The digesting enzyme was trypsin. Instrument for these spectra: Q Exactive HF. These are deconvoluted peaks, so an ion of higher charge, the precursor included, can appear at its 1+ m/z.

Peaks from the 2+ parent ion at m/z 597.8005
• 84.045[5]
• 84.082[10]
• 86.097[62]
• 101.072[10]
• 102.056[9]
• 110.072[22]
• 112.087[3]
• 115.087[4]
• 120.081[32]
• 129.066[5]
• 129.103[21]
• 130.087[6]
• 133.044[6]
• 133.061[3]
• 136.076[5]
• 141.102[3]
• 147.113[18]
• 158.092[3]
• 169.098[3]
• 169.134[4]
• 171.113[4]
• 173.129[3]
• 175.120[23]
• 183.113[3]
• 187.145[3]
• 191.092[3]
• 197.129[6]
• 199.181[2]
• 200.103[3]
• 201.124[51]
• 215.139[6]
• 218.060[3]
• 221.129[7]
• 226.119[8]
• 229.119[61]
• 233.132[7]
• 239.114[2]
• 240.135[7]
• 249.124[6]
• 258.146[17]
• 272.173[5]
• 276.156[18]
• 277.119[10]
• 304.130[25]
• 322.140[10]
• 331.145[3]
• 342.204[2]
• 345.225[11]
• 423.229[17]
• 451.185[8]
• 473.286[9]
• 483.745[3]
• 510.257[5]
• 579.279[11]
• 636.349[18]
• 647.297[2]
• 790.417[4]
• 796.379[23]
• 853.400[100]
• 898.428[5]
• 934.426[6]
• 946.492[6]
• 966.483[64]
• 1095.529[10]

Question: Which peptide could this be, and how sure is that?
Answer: VEIGC(cam)YQGLR
Est. probability: 99%

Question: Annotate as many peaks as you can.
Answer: 84.045 immonium E-H2O; 86.097 immonium L/I; 101.072 immonium Q; 102.056 immonium E; 112.087 immonium R-NH3; 133.044 immonium C(cam); 136.076 immonium Y; 158.092 y1-NH3; 171.113 internal IG; 175.120 y1; 201.124 a2; 218.060 internal GC(cam); 229.119 b2; 331.145 internal IGC(cam); 342.204 b3; 345.225 y3; 473.286 y4; 483.745 y8^2; 636.349 y5; 796.379 y6; 853.400 y7; 966.483 y8; 1095.529 y9